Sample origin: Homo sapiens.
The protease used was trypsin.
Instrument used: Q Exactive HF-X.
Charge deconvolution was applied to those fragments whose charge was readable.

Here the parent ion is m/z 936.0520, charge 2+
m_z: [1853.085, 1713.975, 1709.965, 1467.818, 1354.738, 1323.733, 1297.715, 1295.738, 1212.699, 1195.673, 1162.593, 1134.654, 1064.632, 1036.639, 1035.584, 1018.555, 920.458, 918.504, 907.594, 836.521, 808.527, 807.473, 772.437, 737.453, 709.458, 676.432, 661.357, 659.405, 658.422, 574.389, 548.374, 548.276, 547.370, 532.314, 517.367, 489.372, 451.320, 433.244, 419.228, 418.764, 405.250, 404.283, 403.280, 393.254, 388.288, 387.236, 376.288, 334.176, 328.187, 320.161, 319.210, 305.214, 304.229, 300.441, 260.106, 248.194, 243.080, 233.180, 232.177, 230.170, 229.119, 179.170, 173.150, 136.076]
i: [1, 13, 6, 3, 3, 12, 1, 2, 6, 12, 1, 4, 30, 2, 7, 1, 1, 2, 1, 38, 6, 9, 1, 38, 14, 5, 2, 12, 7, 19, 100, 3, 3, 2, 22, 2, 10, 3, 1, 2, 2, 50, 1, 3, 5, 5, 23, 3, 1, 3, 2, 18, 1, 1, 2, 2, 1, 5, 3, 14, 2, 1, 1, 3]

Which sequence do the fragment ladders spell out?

The precursor, m/z 936.0520 with charge state 2+, has neutral mass 1870.089 Da.

y-ion ladder, read starting at the C-terminus, from H2O plus a proton (19.018):
y1 451.320: +432.302 = K(+304.21)
y2 548.374: +97.054 = P
y3 676.432: +128.058 = Q
y4 807.473: +131.041 = M
y6 1035.584: +228.111 = a gap consistent with D + L/I, or E + V, or M + P
y7 1134.654: +99.070 = V
y8 1297.715: +163.061 = Y
y9 1354.738: +57.023 = G
y10 1467.818: +113.080 = L/I
MH+ - last y ion: 403.28 = V with the terminal +304.21

Stepping through the b ions from the N-terminus, beginning from a proton (1.007):
b1 404.283: +403.276 = V with the terminal +304.21
b2 517.367: +113.084 = L/I
b3 574.389: +57.022 = G
b4 737.453: +163.064 = Y
b5 836.521: +99.068 = V
b7 1064.632: +228.111 = a gap consistent with D + L/I, or E + V, or M + P
b8 1195.673: +131.041 = M
b9 1323.733: +128.060 = Q
From the final b ion to the full peptide (MH+, water subtracted): 529.35 = a gap consistent with K(+304.21) + P

That gives [+304.2071]-VLGYV<228.111>MQPK[+304.2071]; these steps do not settle the rest. L is written for L/I.

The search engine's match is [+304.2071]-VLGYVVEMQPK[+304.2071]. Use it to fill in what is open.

VE accounts for the 228.111 gap (calc. 228.111).
Its calculated mass is 1870.088 Da, and the precursor gives 1870.089.

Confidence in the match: 99%
Marked peaks: 136.076 Y immonium; 229.119 internal VE; 260.106 internal MQ; 305.214 intact tag; 320.161 internal GYV; 328.187 internal VVE; 334.176 internal LGY; 376.288 a1; 404.283 b1; 419.228 internal GYVV; 433.244 internal LGYV; 451.320 y1; 489.372 a2; 517.367 b2; 548.374 y2; 574.389 b3; 658.422 y3-H2O; 659.405 y3-NH3; 676.432 y3; 709.458 a4; 737.453 b4; 807.473 y4; 808.527 a5; 836.521 b5; 918.504 y5-H2O; 1018.555 y6-NH3; 1035.584 y6; 1036.639 a7; 1064.632 b7; 1134.654 y7; 1195.673 b8; 1295.738 a9; 1297.715 y8; 1323.733 b9; 1354.738 y9; 1467.818 y10